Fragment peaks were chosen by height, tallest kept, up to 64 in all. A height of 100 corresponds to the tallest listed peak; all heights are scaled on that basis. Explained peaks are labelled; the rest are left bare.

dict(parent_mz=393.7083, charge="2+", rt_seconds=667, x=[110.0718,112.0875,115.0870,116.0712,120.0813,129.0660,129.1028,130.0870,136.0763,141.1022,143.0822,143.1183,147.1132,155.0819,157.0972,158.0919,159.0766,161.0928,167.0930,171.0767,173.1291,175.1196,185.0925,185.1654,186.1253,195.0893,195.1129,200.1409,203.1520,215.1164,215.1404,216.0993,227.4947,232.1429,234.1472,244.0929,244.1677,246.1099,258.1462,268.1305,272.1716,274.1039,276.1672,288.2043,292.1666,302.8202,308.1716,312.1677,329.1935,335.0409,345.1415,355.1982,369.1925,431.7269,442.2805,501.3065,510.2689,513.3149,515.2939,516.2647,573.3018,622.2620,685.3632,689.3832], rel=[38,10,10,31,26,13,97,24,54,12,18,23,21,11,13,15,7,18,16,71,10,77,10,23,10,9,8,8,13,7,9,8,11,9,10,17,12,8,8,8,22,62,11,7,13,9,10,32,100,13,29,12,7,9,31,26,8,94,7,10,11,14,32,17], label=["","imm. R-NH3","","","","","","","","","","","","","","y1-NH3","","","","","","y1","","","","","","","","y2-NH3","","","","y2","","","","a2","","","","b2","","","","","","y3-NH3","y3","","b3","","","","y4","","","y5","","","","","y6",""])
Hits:
1. TD(+57.02)AIPGR: favoured
2. (+57.02)-TDAIPGR: outside chance
Same sequence; the site is what is uncertain.
Species: Homo sapiens
Observed mass: 785.402 Da

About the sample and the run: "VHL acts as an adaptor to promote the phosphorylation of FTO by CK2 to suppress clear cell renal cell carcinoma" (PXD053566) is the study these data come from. This sample is of Homo sapiens origin. The digesting enzyme was trypsin. How were the spectra acquired? On Q Exactive HF, using HCD.